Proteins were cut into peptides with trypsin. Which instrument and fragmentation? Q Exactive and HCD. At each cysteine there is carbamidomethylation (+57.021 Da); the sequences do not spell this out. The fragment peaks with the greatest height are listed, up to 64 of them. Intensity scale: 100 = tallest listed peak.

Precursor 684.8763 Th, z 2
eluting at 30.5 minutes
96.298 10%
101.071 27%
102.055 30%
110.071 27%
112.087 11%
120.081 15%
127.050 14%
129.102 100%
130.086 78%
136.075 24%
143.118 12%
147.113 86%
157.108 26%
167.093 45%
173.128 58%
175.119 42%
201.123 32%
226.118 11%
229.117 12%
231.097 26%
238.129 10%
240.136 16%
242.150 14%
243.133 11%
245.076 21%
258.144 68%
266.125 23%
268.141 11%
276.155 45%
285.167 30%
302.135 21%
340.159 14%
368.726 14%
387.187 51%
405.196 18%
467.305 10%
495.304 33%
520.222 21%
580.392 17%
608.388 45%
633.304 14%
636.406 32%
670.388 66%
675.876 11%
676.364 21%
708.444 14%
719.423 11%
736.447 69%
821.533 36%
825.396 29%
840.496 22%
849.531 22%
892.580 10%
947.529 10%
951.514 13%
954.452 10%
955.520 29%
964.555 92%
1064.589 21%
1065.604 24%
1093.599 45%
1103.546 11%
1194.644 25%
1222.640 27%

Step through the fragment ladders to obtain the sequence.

With a charge of 2+, the precursor at m/z 684.8763 amounts to 1367.738 Da as a neutral molecule.

y fragments, read from the C-terminus, starting with one water and one proton (19.018):
y1 147.113: +128.095 = K
y2 276.155: +129.042 = E
y3 405.196: +129.041 = E
y4 520.222: +115.026 = D
y5 633.304: +113.082 = L/I
MH+ - last y ion: 735.44 = residues left unassigned

b ladder (N-terminus first), start = proton (1.007):
b2 285.167: +284.160 = a gap that may be Q + R (this step gives no order)
b4 495.304: +210.137 = a gap that may be L/I + P (this step gives no order)
b5 608.388: +113.084 = L/I
b6 736.447: +128.059 = Q
b7 849.531: +113.084 = L/I
b8 964.555: +115.024 = D
b9 1093.599: +129.044 = E
b10 1222.640: +129.041 = E
Interval from the last b ion to the full peptide (MH+ less H2O): 128.09 = K

From these steps alone: <284.160><210.137>LQLDEEK. Any L could be I.

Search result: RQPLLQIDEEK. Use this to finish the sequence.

284.160 = RQ (calculated 284.160)
210.137 = PL (calculated 210.137)
The whole peptide comes to 1367.741 Da, against 1367.738 measured.

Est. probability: 99%
Annotation:
129.10,y1-H2O
964.56,b8
147.11,y1
130.09,y1-NH3
736.45,b6
258.14,y2-H2O
387.19,y3-H2O
276.16,y2
608.39,b5
1093.60,b9
821.53,a7
495.30,b4
201.12,ID-CO internal
285.17,b2
102.06,E immonium
1222.64,b10
101.07,Q immonium
1194.64,y10-H2O
1065.60,a9
849.53,b7
520.22,y4
245.08,DE internal
676.36,precursor-NH3++
405.20,y3
580.39,a5
633.30,y5
368.73,b6++
242.15,LQ internal
229.12,ID internal
268.14,b2-NH3
112.09,R-NH3 immonium
226.12,QP internal
719.42,b6-NH3
675.88,precursor-H2O++
467.31,a4
947.53,b8-NH3